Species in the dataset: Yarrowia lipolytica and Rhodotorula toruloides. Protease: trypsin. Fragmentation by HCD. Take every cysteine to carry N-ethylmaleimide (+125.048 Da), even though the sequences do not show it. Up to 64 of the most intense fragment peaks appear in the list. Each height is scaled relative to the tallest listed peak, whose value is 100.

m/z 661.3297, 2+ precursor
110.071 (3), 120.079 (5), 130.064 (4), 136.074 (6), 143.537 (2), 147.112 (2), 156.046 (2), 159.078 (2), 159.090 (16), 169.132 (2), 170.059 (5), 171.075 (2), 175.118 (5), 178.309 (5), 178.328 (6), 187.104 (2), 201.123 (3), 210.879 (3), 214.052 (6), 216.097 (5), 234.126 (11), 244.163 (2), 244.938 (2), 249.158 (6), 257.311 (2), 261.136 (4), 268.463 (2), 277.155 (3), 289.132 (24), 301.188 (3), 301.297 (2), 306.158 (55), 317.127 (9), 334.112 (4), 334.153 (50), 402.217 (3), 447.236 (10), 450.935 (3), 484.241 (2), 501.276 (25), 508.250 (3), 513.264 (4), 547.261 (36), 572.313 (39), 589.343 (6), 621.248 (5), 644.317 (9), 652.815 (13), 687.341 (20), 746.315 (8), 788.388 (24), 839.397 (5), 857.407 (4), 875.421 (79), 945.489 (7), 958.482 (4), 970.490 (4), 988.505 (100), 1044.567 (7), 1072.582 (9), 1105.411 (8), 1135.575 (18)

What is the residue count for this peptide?
Residue count: 12.

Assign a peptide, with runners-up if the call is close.
  WFLSTDAPSAAR | near certain, 99%

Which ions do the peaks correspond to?
120.079: Imm-F
159.078: int SA
159.090: Imm-W
175.118: y1+
201.123: int LS
306.158: a2+
334.153: b2+
447.236: b3+
501.276: y5+
572.313: y6+
652.815: p-NH3++
687.341: y7+
788.388: y8+
857.407: y9-H2O+
875.421: y9+
970.490: y10-H2O+
988.505: y10+
1135.575: y11+

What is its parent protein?
BY PROTMAP: gi|342319308|gb|EGU11257.1| Nuclear pore complex protein [Rhodotorula glutinis ATCC 204091] (FGENESH: predicted gene_1.734, A0A0K3C7R5, Rhodotorula toruloides), residues 579 to 590; the same sequence is also encoded elsewhere (other genes: 2).

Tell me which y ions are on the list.
y1, y5, y6, y7, y8, y9, y10 and y11.

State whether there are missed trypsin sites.
Zero missed sites.